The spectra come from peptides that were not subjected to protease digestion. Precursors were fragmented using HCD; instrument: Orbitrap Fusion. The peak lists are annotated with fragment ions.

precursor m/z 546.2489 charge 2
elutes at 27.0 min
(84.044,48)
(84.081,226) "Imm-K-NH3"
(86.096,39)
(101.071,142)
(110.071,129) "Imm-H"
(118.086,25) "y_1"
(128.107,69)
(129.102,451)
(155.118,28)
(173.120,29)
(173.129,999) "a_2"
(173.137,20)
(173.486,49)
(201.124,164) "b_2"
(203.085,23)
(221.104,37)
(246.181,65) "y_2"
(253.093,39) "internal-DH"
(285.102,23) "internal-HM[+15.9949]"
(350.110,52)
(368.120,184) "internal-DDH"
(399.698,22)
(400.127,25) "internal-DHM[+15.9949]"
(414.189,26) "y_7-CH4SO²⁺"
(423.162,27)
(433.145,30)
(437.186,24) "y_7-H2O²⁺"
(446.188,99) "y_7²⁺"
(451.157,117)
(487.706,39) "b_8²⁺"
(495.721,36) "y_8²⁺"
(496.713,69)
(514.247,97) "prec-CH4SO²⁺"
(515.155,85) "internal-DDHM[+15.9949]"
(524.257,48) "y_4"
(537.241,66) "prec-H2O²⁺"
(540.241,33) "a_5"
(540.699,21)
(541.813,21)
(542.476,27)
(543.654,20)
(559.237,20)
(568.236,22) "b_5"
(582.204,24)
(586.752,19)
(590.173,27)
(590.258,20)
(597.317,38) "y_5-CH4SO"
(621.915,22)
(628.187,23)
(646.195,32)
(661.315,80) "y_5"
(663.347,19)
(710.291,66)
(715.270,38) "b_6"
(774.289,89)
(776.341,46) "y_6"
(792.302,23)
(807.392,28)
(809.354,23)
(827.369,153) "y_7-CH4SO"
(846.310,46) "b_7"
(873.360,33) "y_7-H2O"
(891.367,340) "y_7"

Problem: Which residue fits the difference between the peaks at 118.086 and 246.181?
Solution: Spacing 128.095 -> lysine (K), residue mass 128.095.

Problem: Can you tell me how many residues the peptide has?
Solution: The peptide has 9 residues.

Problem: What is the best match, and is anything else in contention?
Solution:
#1 TVDDHM[+15.9949]MKV (prob. 90%)
#2 TVDDHMM[+15.9949]KV (prob. 10%)
The fragments leave the site open.

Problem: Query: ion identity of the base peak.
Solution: That's a_2 at m/z 173.129, in other words the first 2 residues (TV), charge 1+, minus CO.

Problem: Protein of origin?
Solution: DBIRD complex subunit ZNF326 (ZNF326, Q5BKZ1), residues 394 to 402.

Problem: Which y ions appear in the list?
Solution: y1, y2, y4, y5, y6, y7 and y8.

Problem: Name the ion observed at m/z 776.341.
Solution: The annotation at m/z 776.341 is y_6, which stands for the last 6 residues (DHMMKV), charge 1+.